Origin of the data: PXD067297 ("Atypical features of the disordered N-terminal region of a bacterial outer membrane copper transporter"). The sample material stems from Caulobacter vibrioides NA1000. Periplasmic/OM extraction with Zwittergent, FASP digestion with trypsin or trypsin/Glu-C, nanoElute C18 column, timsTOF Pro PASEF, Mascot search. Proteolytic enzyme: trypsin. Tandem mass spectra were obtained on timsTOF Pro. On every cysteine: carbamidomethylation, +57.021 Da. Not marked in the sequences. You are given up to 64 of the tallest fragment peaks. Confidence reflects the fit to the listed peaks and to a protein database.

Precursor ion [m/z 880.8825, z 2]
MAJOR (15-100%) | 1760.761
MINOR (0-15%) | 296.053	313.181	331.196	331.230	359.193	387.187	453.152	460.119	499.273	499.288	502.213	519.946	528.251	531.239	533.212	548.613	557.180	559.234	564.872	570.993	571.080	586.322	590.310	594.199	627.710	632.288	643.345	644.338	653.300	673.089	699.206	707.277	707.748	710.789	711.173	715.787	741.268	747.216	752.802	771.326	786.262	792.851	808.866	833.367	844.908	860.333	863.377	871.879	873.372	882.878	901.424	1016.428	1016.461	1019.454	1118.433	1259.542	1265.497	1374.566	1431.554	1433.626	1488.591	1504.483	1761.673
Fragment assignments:
* 331.196 = y3
* 359.193 = a4
* 387.187 = b4
* 499.288 = y5
* 502.213 = b5
* 531.239 = a6
* 559.234 = b6
* 586.322 = y6
* 643.345 = y7
* 808.866 = y15^2
* 860.333 = b8
* 871.879 = precursor-H2O^2
* 901.424 = y9
* 1016.461 = y10
* 1118.433 = b10
* 1259.542 = y12
* 1374.566 = y13
* 1760.761 = precursor
Top candidate: SGLEDGWDEEGSPAPSK (0.99)
Mods: none
Calculated monoisotopic mass: 1759.7537 Da
Precursor error: -1.8 ppm
Matched intensity: 62%
From protein: Uncharacterized protein (CCNA_01025, A0A0H3C5A8)
Residues: 103-119
Neutral mass: 1759.750 Da